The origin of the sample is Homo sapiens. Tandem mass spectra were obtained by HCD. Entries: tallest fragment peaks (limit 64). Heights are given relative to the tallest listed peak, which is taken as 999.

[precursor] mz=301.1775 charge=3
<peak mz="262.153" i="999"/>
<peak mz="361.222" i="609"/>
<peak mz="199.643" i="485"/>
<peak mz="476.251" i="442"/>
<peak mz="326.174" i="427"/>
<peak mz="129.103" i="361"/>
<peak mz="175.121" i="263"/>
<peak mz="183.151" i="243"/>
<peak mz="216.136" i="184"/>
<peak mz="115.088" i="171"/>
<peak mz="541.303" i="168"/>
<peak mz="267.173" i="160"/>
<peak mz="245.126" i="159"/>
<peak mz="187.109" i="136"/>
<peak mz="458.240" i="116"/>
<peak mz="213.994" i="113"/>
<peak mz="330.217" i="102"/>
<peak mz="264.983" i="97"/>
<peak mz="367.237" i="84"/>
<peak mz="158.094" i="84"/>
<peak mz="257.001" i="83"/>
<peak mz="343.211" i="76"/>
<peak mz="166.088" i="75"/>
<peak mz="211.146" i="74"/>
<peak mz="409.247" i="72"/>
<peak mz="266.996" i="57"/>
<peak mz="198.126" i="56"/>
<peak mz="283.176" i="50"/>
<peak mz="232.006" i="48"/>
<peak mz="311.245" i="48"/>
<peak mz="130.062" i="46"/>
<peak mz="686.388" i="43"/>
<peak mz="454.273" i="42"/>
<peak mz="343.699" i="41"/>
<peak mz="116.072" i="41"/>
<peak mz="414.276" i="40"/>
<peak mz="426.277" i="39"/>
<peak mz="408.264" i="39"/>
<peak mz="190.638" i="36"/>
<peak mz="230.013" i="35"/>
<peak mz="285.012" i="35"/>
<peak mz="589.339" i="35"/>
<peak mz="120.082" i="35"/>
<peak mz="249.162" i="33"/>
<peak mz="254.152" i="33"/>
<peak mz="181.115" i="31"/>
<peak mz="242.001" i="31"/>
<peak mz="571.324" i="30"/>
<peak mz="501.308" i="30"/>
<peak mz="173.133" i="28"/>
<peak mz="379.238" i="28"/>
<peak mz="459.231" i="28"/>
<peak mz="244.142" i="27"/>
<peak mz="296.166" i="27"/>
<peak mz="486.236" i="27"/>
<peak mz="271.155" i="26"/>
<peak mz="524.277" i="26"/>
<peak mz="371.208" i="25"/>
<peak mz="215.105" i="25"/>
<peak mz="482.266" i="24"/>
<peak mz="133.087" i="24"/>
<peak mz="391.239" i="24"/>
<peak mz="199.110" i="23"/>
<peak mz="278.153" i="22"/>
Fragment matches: y1-NH3 158.09, y1 175.12, y3++ 181.12, int PI-CO 183.15, int VS 187.11, b2-H2O 198.13, b2-NH3 199.11, int PI 211.15, int DV 215.11, b2 216.14, y2-H2O 244.14, y2-NH3 245.13, y2 262.15, b5++ 271.16, b3-NH3 296.17, int PID 326.17, y3-H2O 343.21, y6++ 343.70, y3 361.22, b4-H2O 408.26, b4-NH3 409.25, b4 426.28, int KPID 454.27, y4-H2O 458.24, y4 476.25, b5-NH3 524.28, b5 541.30, y5-H2O 571.32, y5 589.34, y6 686.39
Possible sequences:
1) SKPIDVSR	98%
Monoisotopic mass: 900.5029 Da
Protein match: Aminoacyl tRNA synthase complex-interacting multifunctional protein 1 (AIMP1, Q12904)
Residues: 147-154
Organism: Homo sapiens